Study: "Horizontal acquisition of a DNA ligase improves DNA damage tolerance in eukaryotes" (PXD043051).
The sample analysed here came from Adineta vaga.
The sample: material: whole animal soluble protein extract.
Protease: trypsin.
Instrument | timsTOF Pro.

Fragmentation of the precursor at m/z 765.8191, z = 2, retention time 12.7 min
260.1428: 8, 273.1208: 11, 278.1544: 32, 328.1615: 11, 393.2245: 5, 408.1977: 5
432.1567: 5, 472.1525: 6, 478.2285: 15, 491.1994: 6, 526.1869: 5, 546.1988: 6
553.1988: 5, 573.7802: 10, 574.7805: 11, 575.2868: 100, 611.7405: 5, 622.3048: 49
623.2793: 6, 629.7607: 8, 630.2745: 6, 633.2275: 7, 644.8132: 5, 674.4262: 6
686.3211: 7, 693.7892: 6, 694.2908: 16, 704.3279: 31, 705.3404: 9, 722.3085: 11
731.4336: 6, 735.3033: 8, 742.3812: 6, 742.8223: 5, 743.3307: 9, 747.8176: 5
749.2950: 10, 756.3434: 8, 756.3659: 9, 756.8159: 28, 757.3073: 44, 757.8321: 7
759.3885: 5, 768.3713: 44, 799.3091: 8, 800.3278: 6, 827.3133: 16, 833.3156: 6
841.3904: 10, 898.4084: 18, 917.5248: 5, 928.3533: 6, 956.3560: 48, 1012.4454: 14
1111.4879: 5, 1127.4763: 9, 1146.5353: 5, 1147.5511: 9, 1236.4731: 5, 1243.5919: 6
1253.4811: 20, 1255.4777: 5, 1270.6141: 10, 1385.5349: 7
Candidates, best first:
* SGGAMDNGHEPAEMK | 99%
Calculated monoisotopic mass: 1529.6239 Da | Error: -0.2 ppm | Share of listed intensity explained: 56% | Bonds covered: 11 of 14 | Precursor neutral mass: 1529.624 Da
Peaks accounted for:
260.1428,y(2)-H2O
273.1208,b(4)
278.1544,y(2)
432.1567,int. AMDN
478.2285,y(4)
575.2868,y(5)
629.7607,y(11) 2+
633.2275,b(7)
686.3211,y(6)-H2O
693.7892,y(13) 2+
704.3279,y(6)
722.3085,y(14) 2+
756.8159,prec-H2O 2+
757.3073,prec-NH3 2+
799.3091,a(9)
827.3133,b(9)
841.3904,y(7)
898.4084,y(8)
928.3533,a(10)
956.3560,b(10)
1012.4454,y(9)
1127.4763,y(10)
1236.4731,b(13)-NH3
1253.4811,b(13)